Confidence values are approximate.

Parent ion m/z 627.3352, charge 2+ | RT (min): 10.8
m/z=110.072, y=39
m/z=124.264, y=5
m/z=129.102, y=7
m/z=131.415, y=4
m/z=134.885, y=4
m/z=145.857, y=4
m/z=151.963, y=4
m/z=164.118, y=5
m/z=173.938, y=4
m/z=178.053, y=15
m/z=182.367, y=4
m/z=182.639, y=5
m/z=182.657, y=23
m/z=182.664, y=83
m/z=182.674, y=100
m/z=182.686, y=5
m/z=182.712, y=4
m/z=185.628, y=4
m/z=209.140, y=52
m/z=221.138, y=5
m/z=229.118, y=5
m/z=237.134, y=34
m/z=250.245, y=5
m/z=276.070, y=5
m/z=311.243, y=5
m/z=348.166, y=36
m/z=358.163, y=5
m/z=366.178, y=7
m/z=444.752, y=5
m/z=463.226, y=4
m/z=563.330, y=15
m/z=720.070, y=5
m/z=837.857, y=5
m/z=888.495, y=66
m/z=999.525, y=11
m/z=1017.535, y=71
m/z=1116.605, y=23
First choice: HVEPVEYKPR (confident, 99%)
Modifications: none | Formula: C57H88N16O16 | Mass error: -0.5 ppm | Cleavages seen: 5 of 9 | Neutral mass: 1252.656 Da | Order taken from the database: V5-E6, Y7-R10
Peak assignments: 110.07 is H immonium; 209.14 is a2; 229.12 is int VE; 237.13 is b2; 348.17 is b3-H2O; 366.18 is b3; 444.75 is y7 2+; 463.23 is b4; 563.33 is y4; 888.50 is y7; 999.53 is y8-H2O; 1017.54 is y8; 1116.61 is y9

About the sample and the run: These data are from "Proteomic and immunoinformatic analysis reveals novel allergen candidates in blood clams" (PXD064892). Digestion: trypsin. Measured on Orbitrap Exploris 240.